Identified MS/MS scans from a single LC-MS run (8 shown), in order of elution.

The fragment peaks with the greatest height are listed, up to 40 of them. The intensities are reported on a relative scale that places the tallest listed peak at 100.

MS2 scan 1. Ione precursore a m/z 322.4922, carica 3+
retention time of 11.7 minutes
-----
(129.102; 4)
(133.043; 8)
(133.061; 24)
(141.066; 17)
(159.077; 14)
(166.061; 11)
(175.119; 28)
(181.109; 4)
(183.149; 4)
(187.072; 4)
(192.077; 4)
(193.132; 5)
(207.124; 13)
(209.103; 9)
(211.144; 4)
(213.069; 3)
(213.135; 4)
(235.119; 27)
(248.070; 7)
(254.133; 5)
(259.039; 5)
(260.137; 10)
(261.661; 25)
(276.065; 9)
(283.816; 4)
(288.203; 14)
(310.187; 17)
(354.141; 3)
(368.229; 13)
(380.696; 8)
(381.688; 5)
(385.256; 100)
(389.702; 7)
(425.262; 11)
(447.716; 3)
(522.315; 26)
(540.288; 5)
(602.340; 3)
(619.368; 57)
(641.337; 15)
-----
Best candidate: ADC[Carbamidomethyl]PHPIR (prob. 99%)
Modified residues: carbamidomethylation on C3
Backbone bonds with an ion: 7 of 7
Annotated peaks:
mz,ion
385.256,y3
619.368,y5
175.119,y1
235.119,int PH
522.315,y4
261.661,y4++
310.187,y5++
288.203,y2
159.077,a2
368.229,y3-NH3
207.124,int PH-CO
276.065,int DC[Carbamidomethyl]
133.043,Imm-C(cam)
248.070,int DC[Carbamidomethyl]-CO
193.132,y3++
381.688,y6-NH3++
187.072,b2
183.149,int PI-CO
211.144,int PI
447.716,y7++
602.340,y5-NH3

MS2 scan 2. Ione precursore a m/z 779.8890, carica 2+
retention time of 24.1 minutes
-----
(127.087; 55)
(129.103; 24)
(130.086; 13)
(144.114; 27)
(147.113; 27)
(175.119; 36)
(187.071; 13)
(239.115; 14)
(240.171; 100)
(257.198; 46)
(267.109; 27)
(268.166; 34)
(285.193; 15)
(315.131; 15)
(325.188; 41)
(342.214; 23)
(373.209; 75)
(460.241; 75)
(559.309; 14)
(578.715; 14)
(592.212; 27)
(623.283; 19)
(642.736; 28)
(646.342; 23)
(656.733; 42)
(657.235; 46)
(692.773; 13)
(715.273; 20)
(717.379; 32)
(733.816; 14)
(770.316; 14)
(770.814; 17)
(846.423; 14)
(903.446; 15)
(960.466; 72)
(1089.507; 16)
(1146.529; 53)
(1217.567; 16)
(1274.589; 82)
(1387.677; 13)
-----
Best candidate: [Carbamyl]-KLGAGEGGEASVSPEK (prob. 99%)
Modified residues: carbamylation on the N-terminus
Backbone bonds with an ion: 14 of 15
Annotated peaks:
mz,ion
1274.589,y14
373.209,y3
460.241,y4
960.466,y10
1146.529,y12
257.198,a2
325.188,b3-NH3
268.166,b2-NH3
717.379,y7
147.113,y1
144.114,a1
129.103,y1-H2O
646.342,y6
342.214,b3
1089.507,y11
1217.567,y13
903.446,y9
285.193,b2
315.131,int GAGE
559.309,y5
846.423,y8
187.071,int GE
1387.677,y15
130.086,y1-NH3

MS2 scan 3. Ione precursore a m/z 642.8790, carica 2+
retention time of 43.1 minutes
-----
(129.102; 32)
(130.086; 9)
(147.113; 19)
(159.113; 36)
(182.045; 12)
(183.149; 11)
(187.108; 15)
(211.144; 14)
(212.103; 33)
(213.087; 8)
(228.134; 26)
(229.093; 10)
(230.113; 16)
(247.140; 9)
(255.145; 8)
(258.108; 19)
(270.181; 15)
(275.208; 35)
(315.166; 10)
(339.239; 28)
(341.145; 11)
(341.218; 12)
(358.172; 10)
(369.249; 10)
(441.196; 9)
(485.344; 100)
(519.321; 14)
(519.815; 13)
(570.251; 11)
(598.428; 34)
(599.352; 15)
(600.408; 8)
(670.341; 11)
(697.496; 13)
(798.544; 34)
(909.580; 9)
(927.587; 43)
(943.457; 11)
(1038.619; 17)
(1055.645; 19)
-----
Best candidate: [Carbamyl]-SVQETVLPIKK (prob. 99%)
Modified residues: carbamylation on the N-terminus
Backbone bonds with an ion: 8 of 10
Annotated peaks:
mz,ion
485.344,y4
927.587,y8
275.208,y2
598.428,y5
798.544,y7
212.103,b2-H2O
129.102,y1-H2O
339.239,int PIK
228.134,int VQ
258.108,int QE
1055.645,y9
147.113,y1
1038.619,y9-NH3
230.113,b2
519.321,y9-H2O++
211.144,int LP
697.496,y6
519.815,y9-NH3++
183.149,int LP-CO
570.251,b5-H2O
341.145,b3-NH3
358.172,b3
130.086,y1-NH3
909.580,y8-H2O

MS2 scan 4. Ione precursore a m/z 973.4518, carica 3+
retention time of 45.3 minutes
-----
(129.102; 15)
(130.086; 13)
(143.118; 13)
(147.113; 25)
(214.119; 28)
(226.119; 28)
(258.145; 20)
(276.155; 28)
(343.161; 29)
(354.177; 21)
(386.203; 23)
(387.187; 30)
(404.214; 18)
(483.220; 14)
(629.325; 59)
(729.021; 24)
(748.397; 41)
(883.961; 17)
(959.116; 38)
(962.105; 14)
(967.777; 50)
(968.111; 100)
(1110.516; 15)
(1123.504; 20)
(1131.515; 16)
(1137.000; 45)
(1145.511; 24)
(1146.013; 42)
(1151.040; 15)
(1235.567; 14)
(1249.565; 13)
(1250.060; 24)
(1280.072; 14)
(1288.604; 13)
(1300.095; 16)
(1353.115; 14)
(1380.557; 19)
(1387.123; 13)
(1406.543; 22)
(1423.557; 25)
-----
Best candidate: [Carbamyl]-GIEFEDESSDRDARPALETQPQQEK (prob. 90%)
Modified residues: carbamylation on the N-terminus
Backbone bonds with an ion: 8 of 24
Annotated peaks:
mz,ion
968.111,p-NH3+++ isotope
629.325,y5
967.777,p-NH3+++
1137.000,b20-NH3++
1146.013,b20++ isotope
748.397,y13++
387.187,y3-NH3
343.161,b3
276.155,y2
214.119,b2
226.119,int QP
1423.557,b12
147.113,y1
1145.511,b20++
1250.060,b22-NH3++ isotope
386.203,y3-H2O
1406.543,b12-NH3
354.177,int QPQ
258.145,y2-H2O
404.214,y3
883.961,y15++
129.102,y1-H2O
1280.072,y22-NH3++
1353.115,y23++
483.220,int PQQE
130.086,y1-NH3
1288.604,y22++
1249.565,b22-NH3++

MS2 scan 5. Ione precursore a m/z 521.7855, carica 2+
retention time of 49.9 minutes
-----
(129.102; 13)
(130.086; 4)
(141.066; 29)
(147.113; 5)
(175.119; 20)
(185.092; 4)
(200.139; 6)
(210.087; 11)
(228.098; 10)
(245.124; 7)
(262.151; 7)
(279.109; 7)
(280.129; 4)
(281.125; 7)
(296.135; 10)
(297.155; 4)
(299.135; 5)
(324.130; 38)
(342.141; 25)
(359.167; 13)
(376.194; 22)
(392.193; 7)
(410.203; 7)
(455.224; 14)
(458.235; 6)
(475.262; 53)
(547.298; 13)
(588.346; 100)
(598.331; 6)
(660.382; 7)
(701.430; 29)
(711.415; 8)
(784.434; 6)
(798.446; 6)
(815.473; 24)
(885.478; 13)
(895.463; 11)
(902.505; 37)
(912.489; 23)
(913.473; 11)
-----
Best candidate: [Carbamyl]-PSNILVNSR (prob. 99%)
Modified residues: carbamylation on the N-terminus
Backbone bonds with an ion: 8 of 8
Annotated peaks:
mz,ion
588.346,y5
475.262,y4
324.130,b3-H2O
902.505,y8
701.430,y6
141.066,b1
342.141,b3
815.473,y7
376.194,y3
175.119,y1
455.224,b4
359.167,y3-NH3
885.478,y8-NH3
210.087,b2-H2O
228.098,b2
245.124,y2-NH3
262.151,y2
458.235,y4-NH3
798.446,y7-NH3

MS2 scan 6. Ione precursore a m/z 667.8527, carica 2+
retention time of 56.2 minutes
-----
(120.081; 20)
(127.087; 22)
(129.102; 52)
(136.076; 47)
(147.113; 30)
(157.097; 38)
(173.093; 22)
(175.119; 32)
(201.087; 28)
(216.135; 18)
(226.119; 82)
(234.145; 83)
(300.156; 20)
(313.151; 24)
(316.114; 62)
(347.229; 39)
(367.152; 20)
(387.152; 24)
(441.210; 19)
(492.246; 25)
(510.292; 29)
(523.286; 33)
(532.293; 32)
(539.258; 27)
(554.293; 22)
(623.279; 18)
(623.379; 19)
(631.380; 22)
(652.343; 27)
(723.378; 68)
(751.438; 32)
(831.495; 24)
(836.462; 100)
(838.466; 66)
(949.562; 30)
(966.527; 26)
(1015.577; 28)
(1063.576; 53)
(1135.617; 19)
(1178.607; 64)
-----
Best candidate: [Carbamyl]-LDPQSGALYISK (prob. 99%)
Modified residues: carbamylation on the N-terminus
Backbone bonds with an ion: 10 of 11
Annotated peaks:
mz,ion
234.145,y2
226.119,int PQ
838.466,y8
1178.607,y11
1063.576,y10
129.102,a1
136.076,Imm-Y
347.229,y3
157.097,b1
523.286,y10-H2O++
751.438,y7
532.293,y10++
147.113,y1
510.292,y4
966.527,y9
313.151,int PQS
554.293,int PQSGAL
441.210,int PQSGA
623.379,y5
216.135,y2-H2O
623.279,b6-H2O

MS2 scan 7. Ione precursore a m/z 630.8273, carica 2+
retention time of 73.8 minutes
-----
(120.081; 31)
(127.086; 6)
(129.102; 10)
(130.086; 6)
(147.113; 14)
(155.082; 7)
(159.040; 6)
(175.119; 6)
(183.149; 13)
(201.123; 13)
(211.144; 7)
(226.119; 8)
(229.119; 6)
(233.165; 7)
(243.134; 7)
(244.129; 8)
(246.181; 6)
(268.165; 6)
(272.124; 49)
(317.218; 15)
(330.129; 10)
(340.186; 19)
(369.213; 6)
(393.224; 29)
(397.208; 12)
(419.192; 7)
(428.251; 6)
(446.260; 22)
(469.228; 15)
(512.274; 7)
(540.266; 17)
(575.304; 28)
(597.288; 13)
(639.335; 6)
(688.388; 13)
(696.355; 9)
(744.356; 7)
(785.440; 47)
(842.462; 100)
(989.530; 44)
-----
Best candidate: [Carbamyl]-DIFGPLEEAVK (prob. 99%)
Modified residues: carbamylation on the N-terminus
Backbone bonds with an ion: 10 of 10
Annotated peaks:
mz,ion
842.462,y8
272.124,b2
785.440,y7
989.530,y9
120.081,Imm-F
393.224,y7++
575.304,y5
446.260,y4
340.186,int PLE
540.266,int PLEEA
469.228,int PLEE
317.218,y3
147.113,y1
688.388,y6
183.149,int PL-CO
397.208,int GPLE
129.102,y1-H2O
330.129,int EEA
244.129,a2
419.192,b3
243.134,int LE
211.144,int PL
155.082,int GP
246.181,y2
639.335,int PLEEAV
130.086,y1-NH3
159.040,b1
127.086,int GP-CO
268.165,int GPL
428.251,y4-H2O

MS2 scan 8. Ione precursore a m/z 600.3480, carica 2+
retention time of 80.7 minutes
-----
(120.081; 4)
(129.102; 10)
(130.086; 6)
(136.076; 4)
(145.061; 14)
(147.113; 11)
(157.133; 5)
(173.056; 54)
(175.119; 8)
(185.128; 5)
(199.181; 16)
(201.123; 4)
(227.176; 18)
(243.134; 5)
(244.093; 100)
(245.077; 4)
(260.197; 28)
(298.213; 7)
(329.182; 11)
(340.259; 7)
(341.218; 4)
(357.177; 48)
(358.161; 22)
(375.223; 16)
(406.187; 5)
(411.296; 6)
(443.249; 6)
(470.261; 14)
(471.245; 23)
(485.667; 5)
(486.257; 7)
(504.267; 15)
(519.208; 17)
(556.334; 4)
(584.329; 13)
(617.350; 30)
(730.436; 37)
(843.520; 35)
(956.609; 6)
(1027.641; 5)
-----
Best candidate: [Carbamyl]-EALLLLEDIK (prob. 99%)
Modified residues: carbamylation on the N-terminus
Backbone bonds with an ion: 9 of 9
Annotated peaks:
mz,ion
244.093,b2
173.056,b1
357.177,b3
730.436,y6
843.520,y7
617.350,y5
260.197,y2
471.245,int LLED
358.161,int LED
227.176,int LL
199.181,int LL-CO
375.223,y3
504.267,y4
470.261,b4
145.061,a1
147.113,y1
329.182,a3
129.102,y1-H2O
298.213,int ALL
340.259,int LLL
486.257,y4-H2O
411.296,int ALLL
956.609,y8
130.086,y1-NH3
1027.641,y9
185.128,int AL
243.134,int LE
157.133,int AL-CO
245.077,int ED

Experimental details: The analysed material came from Homo sapiens. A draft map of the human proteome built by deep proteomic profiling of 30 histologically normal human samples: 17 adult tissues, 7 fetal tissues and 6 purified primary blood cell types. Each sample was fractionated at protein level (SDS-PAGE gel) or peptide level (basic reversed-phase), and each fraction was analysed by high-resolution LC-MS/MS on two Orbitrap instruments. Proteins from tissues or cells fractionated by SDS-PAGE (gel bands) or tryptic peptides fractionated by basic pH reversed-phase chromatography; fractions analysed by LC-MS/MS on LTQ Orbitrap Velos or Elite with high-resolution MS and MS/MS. Sample conditions: clinical group: histologically normal; time: adult; material: CD4+ T cells; extract: basic reversed-phase peptide fractionation; method: basic reversed-phase fractionation, LTQ Orbitrap Elite; fraction: 08. enzyme=trypsin. Fragmentation technique: HCD.